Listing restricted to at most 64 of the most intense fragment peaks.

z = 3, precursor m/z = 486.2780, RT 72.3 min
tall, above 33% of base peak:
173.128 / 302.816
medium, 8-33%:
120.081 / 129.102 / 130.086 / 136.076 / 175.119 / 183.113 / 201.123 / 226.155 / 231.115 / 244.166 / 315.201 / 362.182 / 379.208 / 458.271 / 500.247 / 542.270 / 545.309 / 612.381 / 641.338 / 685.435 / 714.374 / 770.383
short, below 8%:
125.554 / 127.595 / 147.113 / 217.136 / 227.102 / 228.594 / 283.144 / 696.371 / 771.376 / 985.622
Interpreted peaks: 147.113 = y1 +K | 244.166 = y2 +P | 315.201 = y3 +A | 545.309 = y5 +MV | 500.247 = b4 | 714.374 = b6 +IT | 129.102 = y1-H2O | 130.086 = y1-NH3 | 226.155 = y2-H2O | 696.371 = b6-H2O
Putative peptide: IRDDITVVMVAPK - confident
PTMs: none
Calculated mass: 1455.8119 Da
Explained intensity: 26%
Protein: Ketol-acid reductoisomerase (NADP(+)) (ilvC, B4F1U6)
Location: 143-155
Precursor neutral mass: 1455.812 Da
Likely interfering peptide: SLEVYFGR/2 at m/z 485.75, with 175.119 = y1 | 201.123 = b2 | 379.208 = y3 | 542.270 = y4 | 641.338 = y5 | 770.383 = y6

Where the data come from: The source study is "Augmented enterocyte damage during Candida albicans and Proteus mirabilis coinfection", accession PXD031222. Species in the dataset: Candida albicans and Proteus mirabilis HI4320. Sample conditions: strain: HI4320; medium: KBM cell culture medium; treatment: none (unconditioned medium); time: 5 h. Cleavage enzyme: trypsin. Instrument of acquisition: Q Exactive HF.